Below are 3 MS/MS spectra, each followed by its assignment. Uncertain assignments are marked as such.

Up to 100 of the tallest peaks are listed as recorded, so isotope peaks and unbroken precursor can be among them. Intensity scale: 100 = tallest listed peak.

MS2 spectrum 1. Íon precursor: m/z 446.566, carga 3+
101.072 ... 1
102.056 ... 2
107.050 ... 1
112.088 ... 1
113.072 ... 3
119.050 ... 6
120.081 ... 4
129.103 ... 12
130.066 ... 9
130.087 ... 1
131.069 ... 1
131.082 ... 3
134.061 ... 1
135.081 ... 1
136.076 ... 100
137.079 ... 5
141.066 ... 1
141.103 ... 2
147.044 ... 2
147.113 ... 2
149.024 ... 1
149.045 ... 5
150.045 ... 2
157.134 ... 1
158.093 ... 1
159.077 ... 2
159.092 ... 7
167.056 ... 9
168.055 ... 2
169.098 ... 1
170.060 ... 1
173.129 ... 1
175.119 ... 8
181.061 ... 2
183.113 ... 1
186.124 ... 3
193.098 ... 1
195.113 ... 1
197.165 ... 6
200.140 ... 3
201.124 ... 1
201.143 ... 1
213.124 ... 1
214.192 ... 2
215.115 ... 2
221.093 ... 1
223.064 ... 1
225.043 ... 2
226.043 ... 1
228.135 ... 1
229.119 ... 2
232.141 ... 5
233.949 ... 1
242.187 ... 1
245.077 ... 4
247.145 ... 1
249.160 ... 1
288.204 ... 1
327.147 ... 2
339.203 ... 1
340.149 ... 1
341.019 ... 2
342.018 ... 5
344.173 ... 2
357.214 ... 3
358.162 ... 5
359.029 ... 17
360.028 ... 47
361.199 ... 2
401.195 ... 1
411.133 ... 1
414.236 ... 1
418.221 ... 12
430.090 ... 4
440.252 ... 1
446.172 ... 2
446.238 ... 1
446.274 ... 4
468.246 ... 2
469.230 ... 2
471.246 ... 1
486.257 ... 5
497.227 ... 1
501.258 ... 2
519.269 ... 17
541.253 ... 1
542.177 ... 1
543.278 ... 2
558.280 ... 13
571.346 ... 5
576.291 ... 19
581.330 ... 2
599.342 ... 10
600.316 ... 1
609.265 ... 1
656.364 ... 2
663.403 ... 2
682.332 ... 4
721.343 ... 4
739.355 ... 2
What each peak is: nothing assigned
Top hit: not identified
Neutral mass: 1336.676 Da

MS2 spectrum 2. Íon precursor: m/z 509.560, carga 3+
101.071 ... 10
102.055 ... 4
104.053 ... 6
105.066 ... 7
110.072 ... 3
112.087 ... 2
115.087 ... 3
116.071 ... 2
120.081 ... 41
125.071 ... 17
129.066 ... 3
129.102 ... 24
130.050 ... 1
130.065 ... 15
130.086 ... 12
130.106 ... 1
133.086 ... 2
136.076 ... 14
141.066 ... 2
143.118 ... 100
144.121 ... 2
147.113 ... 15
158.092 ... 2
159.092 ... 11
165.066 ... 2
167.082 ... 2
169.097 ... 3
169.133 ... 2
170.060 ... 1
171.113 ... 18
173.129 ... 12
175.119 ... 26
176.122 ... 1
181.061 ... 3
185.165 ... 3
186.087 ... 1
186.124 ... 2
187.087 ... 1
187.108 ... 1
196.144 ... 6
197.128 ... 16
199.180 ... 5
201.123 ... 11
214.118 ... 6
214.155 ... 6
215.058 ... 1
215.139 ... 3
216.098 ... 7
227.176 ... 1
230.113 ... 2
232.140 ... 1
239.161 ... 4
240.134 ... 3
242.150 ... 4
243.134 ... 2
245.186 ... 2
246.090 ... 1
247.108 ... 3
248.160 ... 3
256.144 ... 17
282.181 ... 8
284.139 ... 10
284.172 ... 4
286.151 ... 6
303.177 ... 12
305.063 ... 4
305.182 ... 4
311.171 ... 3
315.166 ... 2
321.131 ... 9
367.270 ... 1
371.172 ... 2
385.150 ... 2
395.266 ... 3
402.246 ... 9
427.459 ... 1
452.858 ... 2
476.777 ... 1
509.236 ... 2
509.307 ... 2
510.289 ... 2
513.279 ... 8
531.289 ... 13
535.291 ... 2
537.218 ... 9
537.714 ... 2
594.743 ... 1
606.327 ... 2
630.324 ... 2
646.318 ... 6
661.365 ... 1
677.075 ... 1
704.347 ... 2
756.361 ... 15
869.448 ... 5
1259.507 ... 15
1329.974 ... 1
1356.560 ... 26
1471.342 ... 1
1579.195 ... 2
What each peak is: 175.12 (y1), 303.18 (y2), 402.25 (y3), 531.29 (y4), 537.22 (y9(2+)), 1259.51 (y10), 1356.56 (y11), 452.86 (y11(3+)), 171.11 (b2), 158.09 (y1-NH3), 286.15 (y2-NH3), 513.28 (y4-H2O), 143.12 (a2), 371.17 (internal PWS), 101.07 (imm. Q), 102.06 (imm. E), 112.09 (imm. R-NH3), 159.09 (imm. W), 144.12 (a2 isotope), 176.12 (y1 isotope)
Top hit: GLPWSC(cam)SADEVQR plus a sodium ion in place of a proton (+21.982 Da), site not determined
How sure: probable
Protein match: Heterogeneous nuclear ribonucleoprotein H (Hnrnph1, O35737)
Position in protein: 17-29
Organism: Mus musculus
Neutral mass: 1525.658 Da

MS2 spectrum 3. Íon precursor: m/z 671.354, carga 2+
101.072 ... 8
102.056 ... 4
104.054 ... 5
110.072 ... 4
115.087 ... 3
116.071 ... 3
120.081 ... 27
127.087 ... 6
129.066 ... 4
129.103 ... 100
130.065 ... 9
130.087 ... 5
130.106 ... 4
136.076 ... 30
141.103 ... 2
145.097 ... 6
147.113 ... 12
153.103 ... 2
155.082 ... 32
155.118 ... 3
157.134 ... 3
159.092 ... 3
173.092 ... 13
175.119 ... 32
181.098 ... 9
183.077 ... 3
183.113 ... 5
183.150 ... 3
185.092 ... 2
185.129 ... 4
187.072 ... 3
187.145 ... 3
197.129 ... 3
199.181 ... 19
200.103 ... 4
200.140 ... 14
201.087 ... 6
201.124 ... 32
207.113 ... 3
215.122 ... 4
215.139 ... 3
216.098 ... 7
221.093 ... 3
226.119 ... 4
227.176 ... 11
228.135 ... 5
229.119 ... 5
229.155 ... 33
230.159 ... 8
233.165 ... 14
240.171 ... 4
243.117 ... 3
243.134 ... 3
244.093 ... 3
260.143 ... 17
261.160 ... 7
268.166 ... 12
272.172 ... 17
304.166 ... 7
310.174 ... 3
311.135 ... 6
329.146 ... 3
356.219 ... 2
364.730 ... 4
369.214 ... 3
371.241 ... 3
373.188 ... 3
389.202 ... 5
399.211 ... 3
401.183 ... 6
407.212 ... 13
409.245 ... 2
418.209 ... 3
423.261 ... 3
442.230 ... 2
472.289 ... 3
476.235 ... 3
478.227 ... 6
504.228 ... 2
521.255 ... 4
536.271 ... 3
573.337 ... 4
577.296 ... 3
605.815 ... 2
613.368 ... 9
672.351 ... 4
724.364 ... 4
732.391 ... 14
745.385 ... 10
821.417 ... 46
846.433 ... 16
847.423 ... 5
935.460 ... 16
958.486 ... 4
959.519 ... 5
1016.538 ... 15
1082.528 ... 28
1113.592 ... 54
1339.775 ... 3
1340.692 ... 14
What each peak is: 175.12 (y1), 272.17 (y2), 371.24 (y3), 472.29 (y4), 573.34 (y5), 745.39 (y6), 846.43 (y7), 959.52 (y8), 1016.54 (y9), 1113.59 (y10), 229.12 (b2), 201.12 (a2), 268.17 (internal IPG), 369.21 (internal PGLT)
Top hit: DIPGLTD(cam)TTVPR
How sure: probable
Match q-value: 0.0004
Protein match: Small ribosomal subunit protein eS6 (Rps6, P62754)
Position in protein: 120-131
Organism: Mus musculus
Neutral mass: 1340.693 Da

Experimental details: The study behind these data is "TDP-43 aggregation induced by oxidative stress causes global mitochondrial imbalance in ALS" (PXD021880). Source species: Mus musculus. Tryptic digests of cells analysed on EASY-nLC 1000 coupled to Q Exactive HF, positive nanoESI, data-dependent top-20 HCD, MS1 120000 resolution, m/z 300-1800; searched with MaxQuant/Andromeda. Proteins were proteolysed with trypsin. Acquisition was done on Q Exactive HF. Fragment peaks have been charge-reduced to 1+ wherever their charge could be determined.